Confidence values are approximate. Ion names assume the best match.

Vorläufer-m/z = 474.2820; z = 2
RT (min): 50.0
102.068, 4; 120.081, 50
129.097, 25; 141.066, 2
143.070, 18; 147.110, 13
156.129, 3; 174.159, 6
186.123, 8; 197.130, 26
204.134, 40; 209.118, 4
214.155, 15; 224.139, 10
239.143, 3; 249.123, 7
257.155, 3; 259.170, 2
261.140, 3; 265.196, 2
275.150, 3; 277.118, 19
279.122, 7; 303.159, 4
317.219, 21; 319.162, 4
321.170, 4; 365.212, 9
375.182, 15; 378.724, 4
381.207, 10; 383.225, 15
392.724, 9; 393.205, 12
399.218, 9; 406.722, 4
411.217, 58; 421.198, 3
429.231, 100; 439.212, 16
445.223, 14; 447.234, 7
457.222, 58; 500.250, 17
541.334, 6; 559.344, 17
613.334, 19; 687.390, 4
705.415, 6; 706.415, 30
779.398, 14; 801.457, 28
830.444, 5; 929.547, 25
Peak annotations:
mz,ion
120.081,immonium F
204.134,y2
706.415,y6
801.457,b7
317.219,y3
613.334,b5-H2O
559.344,y5
500.250,b4-H2O
214.155,a2
224.139,b2-H2O
186.123,y2-H2O
541.334,y5-H2O
Ranked matches: {"QLFELLGK": 0.98}
Modifications: none
Molecular formula: C45H74N10O12
Matched intensity: 32%
Bond coverage: 5 of 7
Precursor neutral mass: 946.549 Da

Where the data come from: Enzyme used for proteolysis: trypsin.